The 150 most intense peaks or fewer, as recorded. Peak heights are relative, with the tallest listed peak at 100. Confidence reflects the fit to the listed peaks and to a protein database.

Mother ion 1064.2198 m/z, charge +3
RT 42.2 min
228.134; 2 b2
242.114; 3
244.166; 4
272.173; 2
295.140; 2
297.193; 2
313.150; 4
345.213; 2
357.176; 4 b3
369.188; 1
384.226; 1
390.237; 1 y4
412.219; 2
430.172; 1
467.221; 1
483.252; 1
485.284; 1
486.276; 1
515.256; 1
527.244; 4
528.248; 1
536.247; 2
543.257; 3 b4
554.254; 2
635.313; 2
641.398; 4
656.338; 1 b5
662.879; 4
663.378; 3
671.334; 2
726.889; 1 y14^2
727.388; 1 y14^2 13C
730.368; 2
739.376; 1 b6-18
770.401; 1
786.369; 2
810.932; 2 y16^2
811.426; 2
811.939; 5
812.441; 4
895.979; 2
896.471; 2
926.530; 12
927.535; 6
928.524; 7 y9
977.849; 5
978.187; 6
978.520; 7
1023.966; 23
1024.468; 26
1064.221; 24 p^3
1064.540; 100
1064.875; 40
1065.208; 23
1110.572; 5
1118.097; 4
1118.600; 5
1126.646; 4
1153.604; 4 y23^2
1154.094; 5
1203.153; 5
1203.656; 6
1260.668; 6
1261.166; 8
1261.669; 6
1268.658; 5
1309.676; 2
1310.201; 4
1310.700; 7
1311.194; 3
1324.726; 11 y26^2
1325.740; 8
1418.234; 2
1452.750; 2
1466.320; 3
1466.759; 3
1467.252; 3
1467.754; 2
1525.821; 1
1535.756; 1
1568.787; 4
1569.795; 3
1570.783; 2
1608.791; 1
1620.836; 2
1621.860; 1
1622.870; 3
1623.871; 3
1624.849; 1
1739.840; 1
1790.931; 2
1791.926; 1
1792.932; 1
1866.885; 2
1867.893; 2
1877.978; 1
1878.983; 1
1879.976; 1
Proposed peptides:
* INEWLTKSPDGNKSPAPKPSDLRPGDVSGK (0.90)
Monoisotopic mass: 3189.6418 Da
Precursor error: -1.3 ppm
Intensity explained: 12%
Protein match: Caldesmon 1 (Cald1, E9QA15)
Measured neutral mass: 3189.638 Da

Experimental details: Sample organism: Mus musculus. Recorded for this sample: material: nuclear extract; extract: GFP-trap immunoprecipitate. The peptides come from proteins digested with trypsin. Fragmentation: HCD; instrument: Q Exactive HF-X.